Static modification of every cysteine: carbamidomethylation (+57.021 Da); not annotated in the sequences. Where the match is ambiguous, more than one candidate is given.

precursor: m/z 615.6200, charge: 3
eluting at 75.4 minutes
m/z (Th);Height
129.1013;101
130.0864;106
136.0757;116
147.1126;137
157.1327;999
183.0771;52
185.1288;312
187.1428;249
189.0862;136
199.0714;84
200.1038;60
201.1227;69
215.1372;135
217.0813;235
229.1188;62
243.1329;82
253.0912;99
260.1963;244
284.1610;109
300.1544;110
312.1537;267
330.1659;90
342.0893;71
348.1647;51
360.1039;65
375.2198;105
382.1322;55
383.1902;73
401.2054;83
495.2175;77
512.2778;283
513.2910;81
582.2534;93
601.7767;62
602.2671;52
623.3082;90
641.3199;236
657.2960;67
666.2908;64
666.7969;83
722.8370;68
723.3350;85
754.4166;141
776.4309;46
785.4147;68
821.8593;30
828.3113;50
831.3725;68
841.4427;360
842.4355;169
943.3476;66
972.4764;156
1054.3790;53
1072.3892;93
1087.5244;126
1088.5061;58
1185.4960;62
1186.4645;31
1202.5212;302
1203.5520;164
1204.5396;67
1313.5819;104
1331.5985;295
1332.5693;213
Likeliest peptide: ALDTIEDDMSIEHDLK
Chance of being right: 99%
PTMs: none; Matched intensity: 79%; Backbone bonds with an ion: 14 of 15; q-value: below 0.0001; Taxon: Saccharomyces cerevisiae; Observed mass: 1843.838 Da; Stretches of unproven order: A1-L2
Peak assignments:
y1 147.1126
y2 260.1963
y3 375.2198
y4 512.2778
y5 641.3199
y6 754.4166
y7 841.4427
y8 972.4764
y9 1087.5244
y10 1202.5212
y10++ 601.7767
y11 1331.5985
y11++ 666.2908
y12++ 722.8370
b2 185.1288
b3 300.1544
b4 401.2054
b11 1204.5396
y1-H2O 129.1013
y1-NH3 130.0864
y5-H2O 623.3082
y10-NH3 1185.4960
y11-H2O 1313.5819
y11-H2O++ 657.2960
y14-H2O++ 821.8593
b4-H2O 383.1902
a2 157.1327
internal TI-CO 187.1428
internal DT-CO 189.0862
internal DT-H2O 199.0714
internal SI 201.1227
internal TI 215.1372
internal DT 217.0813
internal LD 229.1188
internal IE 243.1329
internal HD 253.0912
internal LDT-H2O 312.1537
internal LDT 330.1659
internal EDD 360.1039
internal EHD 382.1322
internal IEHD 495.2175
y11++ isotope 666.7969
y12++ isotope 723.3350

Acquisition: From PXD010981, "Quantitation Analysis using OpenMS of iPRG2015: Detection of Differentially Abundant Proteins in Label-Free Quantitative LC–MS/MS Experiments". This sample is of Saccharomyces cerevisiae origin. Benchmark study testing how statistical analysis affects the detection of differentially abundant proteins in label-free LC-MS/MS. Four samples with a constant yeast tryptic digest background were spiked with six proteins at different known amounts, and each sample was analysed in three acquisitions. This project holds the OpenMS analysis exported to mzTab. Sample details: strain: S288c (ATCC 204508); material: tryptic digest of whole cells with spiked-in protein digests; spike-in mixture: sample 1. The enzyme used for digestion was trypsin. Recorded with HCD fragmentation (instrument: Q Exactive).